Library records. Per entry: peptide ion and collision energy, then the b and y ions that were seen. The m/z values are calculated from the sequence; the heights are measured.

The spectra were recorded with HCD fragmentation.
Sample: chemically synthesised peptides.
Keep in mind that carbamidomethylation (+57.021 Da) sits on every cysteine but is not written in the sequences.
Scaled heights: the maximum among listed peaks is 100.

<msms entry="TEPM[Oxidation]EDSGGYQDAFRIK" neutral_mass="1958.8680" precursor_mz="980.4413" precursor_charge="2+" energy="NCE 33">
<masses>231.098 416.298 563.366 621.317 634.404 743.352 749.430 816.870 865.396 877.489 1040.552 1097.574 1154.595 1241.627 1356.654 1485.697</masses>
<heights>8 11 7 11 38 7 20 20 100 19 10 19 42 57 47 43</heights>
<assignment>"b2" "y3" "y4" "y11^2" "y5" "y13^2" "y6" "y14^2" "y15^2" "y7" "y8" "y9" "y10" "y11" "y12" "y13"</assignment>
</msms>

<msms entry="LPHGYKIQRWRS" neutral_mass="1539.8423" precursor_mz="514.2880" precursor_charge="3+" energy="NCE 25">
<masses>106.050 211.144 348.203 568.820 597.331 665.860 714.386</masses>
<heights>65 14 9 5 48 100 21</heights>
<assignment>"y1" "b2" "b3" "y8^2" "y9^2" "y10^2" "y11^2"</assignment>
</msms>

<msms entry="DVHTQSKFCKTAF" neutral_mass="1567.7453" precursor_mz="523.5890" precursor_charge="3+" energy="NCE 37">
<masses>166.086 215.103 237.123 291.138 352.162 387.186 451.234 453.209 466.266 472.235 494.750 558.779 581.268 609.303 616.298 626.297 666.822 668.300 677.832 702.340 773.365 796.395 901.460 988.492</masses>
<heights>100 6 22 1 53 3 4 17 14 2 3 3 13 16 5 16 2 9 7 2 11 3 2 5</heights>
<assignment>"y1" "b2" "y2" "b5^2" "b3" "y6^2" "y7^2" "b4" "y4" "b8^2" "y8^2" "y9^2" "b5" "y10^2" "b10^2" "y5" "b11^2" "b6" "y11^2" "b12^2" "y6" "b7" "y7" "y8"</assignment>
</msms>

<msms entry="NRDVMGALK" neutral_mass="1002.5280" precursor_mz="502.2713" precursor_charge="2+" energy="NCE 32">
<masses>147.113 260.197 271.151 308.647 331.234 337.158 372.677 386.178 388.255 429.219 445.250 485.247 519.296 616.287 618.364 673.309 733.391 744.346 857.430</masses>
<heights>61 24 3 1 4 7 5 5 6 1 1 9 4 8 3 32 5 100 46</heights>
<assignment>"y1" "y2" "b2" "b5^2" "y3" "b6^2" "b7^2" "b3" "y4" "b8^2" "y8^2" "b4" "y5" "b5" "y6" "b6" "y7" "b7" "b8"</assignment>
</msms>

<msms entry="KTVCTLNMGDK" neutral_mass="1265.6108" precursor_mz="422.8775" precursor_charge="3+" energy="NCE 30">
<masses>147.113 230.150 245.128 262.140 282.626 319.161 329.218 450.202 489.249 564.245 590.297 677.329 703.381 778.376 817.424</masses>
<heights>28 6 3 16 1 60 13 51 22 100 52 17 8 5 2</heights>
<assignment>"y1" "b2" "b4^2" "y2" "y5^2" "y3" "b3" "y4" "b4" "y5" "b5" "y6" "b6" "y7" "b7"</assignment>
</msms>

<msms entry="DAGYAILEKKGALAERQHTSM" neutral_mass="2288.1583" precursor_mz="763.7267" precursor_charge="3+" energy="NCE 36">
<masses>150.058 187.071 237.090 244.093 407.156 475.197 478.193 591.277 600.793 664.841 728.888 759.357 793.409 849.951 888.399 906.493 942.012 959.436 1023.544 1052.054 1072.520 1143.557 1200.579 1328.674 1456.769</masses>
<heights>14 66 14 100 31 8 32 6 5 14 19 8 18 32 10 17 29 25 7 13 13 10 42 14 3</heights>
<assignment>"y1" "b2" "y2" "b3" "b4" "y4" "b5" "b6" "y11^2" "y12^2" "y13^2" "y6" "y14^2" "y15^2" "y7" "y16^2" "y17^2" "y8" "y18^2" "y19^2" "y9" "y10" "y11" "y12" "y13"</assignment>
</msms>

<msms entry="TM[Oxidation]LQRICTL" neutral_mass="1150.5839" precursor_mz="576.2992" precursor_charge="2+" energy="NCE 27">
<masses>132.102 233.150 249.090 362.174 393.180 460.228 490.233 510.752 646.334 662.365 759.418 790.424 903.508 919.449 1020.497</masses>
<heights>15 18 51 9 20 15 5 17 13 21 35 36 100 37 10</heights>
<assignment>"y1" "y2" "b2" "b3" "y3" "b7^2" "b4" "b8^2" "b5" "y5" "b6" "y6" "y7" "b7" "b8"</assignment>
</msms>

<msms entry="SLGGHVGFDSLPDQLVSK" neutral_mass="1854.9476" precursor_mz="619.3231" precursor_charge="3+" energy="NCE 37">
<masses>147.113 201.123 234.145 258.145 333.213 393.721 446.297 452.225 551.293 551.294 574.356 608.315 689.383 702.872 755.383 786.436 870.410 957.442</masses>
<heights>30 45 26 7 15 48 14 36 27 27 15 8 28 6 10 100 21 34</heights>
<assignment>"y1" "b2" "y2" "b3" "y3" "y7^2" "y4" "b5" "y10^2" "b6" "y5" "b7" "y6" "y13^2" "b8" "y7" "b9" "b10"</assignment>
</msms>

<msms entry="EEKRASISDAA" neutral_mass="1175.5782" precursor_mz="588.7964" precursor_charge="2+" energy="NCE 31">
<masses>161.092 259.092 276.119 363.151 387.187 451.241 459.754 508.754 524.275 543.289 544.273 614.326 701.358 790.405 814.442 901.474 918.500 1016.501 1087.538</masses>
<heights>48 8 9 7 4 9 15 100 9 6 41 7 13 11 32 15 13 62 7</heights>
<assignment>"y2" "b2" "y3" "y4" "b3" "b8^2" "y9^2" "b9^2" "y10^2" "b4" "b10^2" "b5" "b6" "y8" "b7" "b8" "y9" "b9" "b10"</assignment>
</msms>

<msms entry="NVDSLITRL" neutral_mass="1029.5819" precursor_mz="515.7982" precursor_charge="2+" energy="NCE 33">
<masses>132.102 214.119 288.203 308.213 329.146 389.251 416.178 502.335 529.262 615.419 642.346 702.451 817.478 899.495 916.546</masses>
<heights>1 17 2 1 4 11 2 23 1 10 1 34 100 1 2</heights>
<assignment>"y1" "b2" "y2" "y5^2" "b3" "y3" "b4" "y4" "b5" "y5" "b6" "y6" "y7" "b8" "y8"</assignment>
</msms>

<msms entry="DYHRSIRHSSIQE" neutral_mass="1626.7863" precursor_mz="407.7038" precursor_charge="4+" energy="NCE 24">
<masses>148.060 279.098 355.849 384.860 413.871 451.565 485.259 494.252 533.271 576.786 620.302 676.845</masses>
<heights>38 1 1 3 48 14 7 30 2 3 100 51</heights>
<assignment>"y1" "b2" "b8^3" "b9^3" "b10^3" "b11^3" "y8^2" "b12^3" "b8^2" "b9^2" "b10^2" "b11^2"</assignment>
</msms>

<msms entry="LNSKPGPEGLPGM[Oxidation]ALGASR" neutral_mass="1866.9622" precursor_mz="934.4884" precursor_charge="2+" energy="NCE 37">
<masses>175.119 228.134 262.151 315.166 390.210 503.294 540.314 574.331 636.324 713.361 777.409 875.440 988.524 993.536 1045.546 1271.641 1328.663 1425.715</masses>
<heights>25 100 6 42 23 19 7 17 7 29 9 93 8 8 25 15 20 84</heights>
<assignment>"y1" "b2" "y2" "b3" "y4" "y5" "b5" "y6" "y13^2" "y15^2" "y16^2" "y9" "y10" "b10" "y11" "y13" "y14" "y15"</assignment>
</msms>